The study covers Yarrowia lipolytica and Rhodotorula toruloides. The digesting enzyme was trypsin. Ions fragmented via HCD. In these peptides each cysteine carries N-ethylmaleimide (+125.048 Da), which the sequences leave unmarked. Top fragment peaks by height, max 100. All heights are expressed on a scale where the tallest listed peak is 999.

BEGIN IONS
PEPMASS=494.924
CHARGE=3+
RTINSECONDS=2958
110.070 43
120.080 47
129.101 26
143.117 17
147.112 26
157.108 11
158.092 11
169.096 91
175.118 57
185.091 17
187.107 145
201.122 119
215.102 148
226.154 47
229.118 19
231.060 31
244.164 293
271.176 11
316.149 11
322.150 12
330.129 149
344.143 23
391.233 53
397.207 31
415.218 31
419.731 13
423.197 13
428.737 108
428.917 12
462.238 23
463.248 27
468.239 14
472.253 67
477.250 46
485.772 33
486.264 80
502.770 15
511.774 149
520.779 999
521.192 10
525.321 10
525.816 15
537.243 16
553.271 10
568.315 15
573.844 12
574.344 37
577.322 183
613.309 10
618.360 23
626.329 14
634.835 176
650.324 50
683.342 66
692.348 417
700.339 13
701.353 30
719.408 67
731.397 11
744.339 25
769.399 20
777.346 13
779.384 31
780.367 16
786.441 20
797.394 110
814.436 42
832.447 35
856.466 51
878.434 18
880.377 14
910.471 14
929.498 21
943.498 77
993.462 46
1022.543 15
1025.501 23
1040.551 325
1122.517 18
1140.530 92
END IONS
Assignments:
110.070	imm. H
120.080	imm. F
129.101	y1-H2O+
147.112	y1+
185.091	internal PS
187.107	a2+
201.122	internal DI-CO
215.102	b2+
226.154	y2-H2O+
229.118	internal DI
231.060	internal DD
244.164	y2+
322.150	internal PSH
330.129	b3+
344.143	internal DDI
391.233	y3+
419.731	y7-H2O++
423.197	internal PSHT
428.737	y7++
463.248	y8-H2O++
472.253	y8++
511.774	y9-H2O++
520.779	y9++
537.243	internal PSHTN
568.315	y10-H2O++
577.322	y10++
618.360	y5+
634.835	y11++
650.324	internal PSHTNI
683.342	y12-H2O++
692.348	y12++
719.408	y6+
856.466	y7+
943.498	y8+
1022.543	y9-H2O+
1040.551	y9+
Proposed sequence: VDDIPSHTNIFPK (99%)
PTMs: none; Elemental formula: C67H103N17O21; Monoisotopic mass: 1481.7514 Da; Bond coverage: 11 of 12; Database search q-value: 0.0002; Order taken from the database: N9-I10